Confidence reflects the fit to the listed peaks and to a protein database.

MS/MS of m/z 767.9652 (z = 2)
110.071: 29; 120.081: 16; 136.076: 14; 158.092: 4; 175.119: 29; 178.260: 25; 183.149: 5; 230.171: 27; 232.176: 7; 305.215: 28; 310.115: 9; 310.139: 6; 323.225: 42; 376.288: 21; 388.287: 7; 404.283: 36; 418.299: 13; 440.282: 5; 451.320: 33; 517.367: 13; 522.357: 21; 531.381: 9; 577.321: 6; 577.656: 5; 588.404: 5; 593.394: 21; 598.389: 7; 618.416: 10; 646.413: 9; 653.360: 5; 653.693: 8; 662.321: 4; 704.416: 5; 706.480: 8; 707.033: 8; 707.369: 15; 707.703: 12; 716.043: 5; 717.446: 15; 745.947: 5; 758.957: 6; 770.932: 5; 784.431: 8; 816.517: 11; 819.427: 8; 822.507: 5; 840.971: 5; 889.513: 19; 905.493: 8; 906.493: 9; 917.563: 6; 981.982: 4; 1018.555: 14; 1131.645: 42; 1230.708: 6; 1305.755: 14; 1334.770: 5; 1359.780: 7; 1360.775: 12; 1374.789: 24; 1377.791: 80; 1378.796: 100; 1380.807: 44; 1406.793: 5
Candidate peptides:
#1 (+304.21)-VLEAVTQTLTR (99%)
Modifications: a TMTpro tag on the N-terminus
Formula: C61[13C]7H120N16[15N]2O21
Precursor error: +7.0 ppm
Intensity explained: 26%
Backbone bonds with an ion: 7 of 10
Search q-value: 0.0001
Source protein: Ectonucleoside triphosphate diphosphohydrolase 2 (Entpd2, O55026)
Species: Mus musculus
Observed mass: 1533.916 Da
Fragment annotation: y1 (175.119), y8 (889.513), y9 (1018.555), y10 (1131.645), b1 (404.283), b2 (517.367), b3 (646.413), b4 (717.446), b5 (816.517), b6 (917.563), y1-NH3 (158.092), a1 (376.288), a3 (618.416), p-H2O++ (758.957), cleaved tag (305.215)

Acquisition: The sample was prepared from Mus musculus. Digestion: trypsin. Instrument: Orbitrap Fusion Lumos; fragmentation: HCD.